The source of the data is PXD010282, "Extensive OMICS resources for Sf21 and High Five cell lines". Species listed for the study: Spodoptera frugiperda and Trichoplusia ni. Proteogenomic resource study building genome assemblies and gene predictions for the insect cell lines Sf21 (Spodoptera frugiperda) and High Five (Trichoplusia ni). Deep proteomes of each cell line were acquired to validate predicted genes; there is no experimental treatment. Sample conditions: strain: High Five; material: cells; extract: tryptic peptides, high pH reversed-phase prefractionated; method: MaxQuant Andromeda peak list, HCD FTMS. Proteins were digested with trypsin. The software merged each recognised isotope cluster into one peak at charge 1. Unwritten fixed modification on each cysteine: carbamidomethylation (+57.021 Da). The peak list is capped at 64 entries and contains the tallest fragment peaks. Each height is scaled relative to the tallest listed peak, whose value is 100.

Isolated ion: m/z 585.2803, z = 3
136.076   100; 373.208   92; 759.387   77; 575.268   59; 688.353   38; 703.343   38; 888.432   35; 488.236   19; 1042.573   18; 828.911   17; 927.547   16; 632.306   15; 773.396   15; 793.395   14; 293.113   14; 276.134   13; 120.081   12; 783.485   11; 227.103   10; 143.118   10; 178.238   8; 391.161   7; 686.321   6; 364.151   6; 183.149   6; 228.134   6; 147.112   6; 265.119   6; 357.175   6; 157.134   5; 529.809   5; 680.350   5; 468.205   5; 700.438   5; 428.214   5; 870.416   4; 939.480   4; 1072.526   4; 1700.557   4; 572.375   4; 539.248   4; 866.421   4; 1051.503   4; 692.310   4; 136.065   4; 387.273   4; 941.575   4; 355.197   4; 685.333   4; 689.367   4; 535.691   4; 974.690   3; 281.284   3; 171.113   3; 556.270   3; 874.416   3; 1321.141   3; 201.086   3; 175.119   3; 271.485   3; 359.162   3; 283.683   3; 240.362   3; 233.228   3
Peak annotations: 147.11 is y1, 373.21 is y3, 488.24 is y4, 575.27 is y5, 688.35 is y6, 759.39 is y7, 888.43 is y8, 1051.50 is y9, 276.13 is b2, 391.16 is b3, 632.31 is b6, 703.34 is b7, 355.20 is y3-H2O, 870.42 is y8-H2O, 685.33 is b7-H2O, 686.32 is b7-NH3, 143.12 is LG-CO internal, 171.11 is LG internal, 201.09 is EA internal, 227.10 is PE internal, 265.12 is YE-CO internal, 293.11 is YE internal, 357.18 is QDL internal, 364.15 is AYE internal, 120.08 is imm F, 136.08 is imm Y
Top candidate: FQDLGAAYEALSDPEK (99%)
Monoisotopic mass: 1752.8206 Da
Backbone bonds with an ion: 11 of 15
Neutral mass: 1752.819 Da
Stretches of unproven order: F1-Q2, L4-A6, P14-E15